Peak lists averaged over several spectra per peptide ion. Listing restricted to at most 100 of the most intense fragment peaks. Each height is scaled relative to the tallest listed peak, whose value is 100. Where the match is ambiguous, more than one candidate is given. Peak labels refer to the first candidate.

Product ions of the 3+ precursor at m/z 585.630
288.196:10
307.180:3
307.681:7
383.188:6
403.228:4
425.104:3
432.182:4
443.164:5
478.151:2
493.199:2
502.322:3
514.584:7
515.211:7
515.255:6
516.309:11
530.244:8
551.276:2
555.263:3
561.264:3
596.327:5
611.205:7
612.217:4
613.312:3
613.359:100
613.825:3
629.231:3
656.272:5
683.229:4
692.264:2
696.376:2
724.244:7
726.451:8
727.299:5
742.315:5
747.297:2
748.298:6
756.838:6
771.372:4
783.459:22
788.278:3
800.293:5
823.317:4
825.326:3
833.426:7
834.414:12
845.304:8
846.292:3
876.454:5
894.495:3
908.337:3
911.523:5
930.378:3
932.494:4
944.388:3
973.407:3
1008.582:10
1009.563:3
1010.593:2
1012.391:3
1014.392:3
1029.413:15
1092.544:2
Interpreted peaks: 288.196: y2 +LR; 403.228: y3 +D; 516.309: y4 +I; 613.359: y5 +P; 307.180: y5++; 726.451: y6 +L; 783.459: y7 +G; 911.523: y8 +Q; 1008.582: y9 +P; 613.312: y11++ +C(+57.02)G; 530.244: b5; 747.297: b7 +C(+57.02)G; 1029.413: b10 +PQG; 596.327: y5-NH3; 894.495: y8-NH3; 833.426: y15-H2O++; 383.188: b4-H2O; 1012.391: b10-NH3; 443.164: C(+57.02)GPQ internal
Likeliest peptide: AISEEC(+57.02)GPQGLPIDLR - confident
Mods: carbamidomethylation on C6 | Calculated monoisotopic mass: 1753.8669 Da | Cleavages seen: 9 of 15 | Residues the ladder does not order: A1-E5, C6-G7, L15-R16

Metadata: Taxonomy: Zea mays. Frag. method: CID.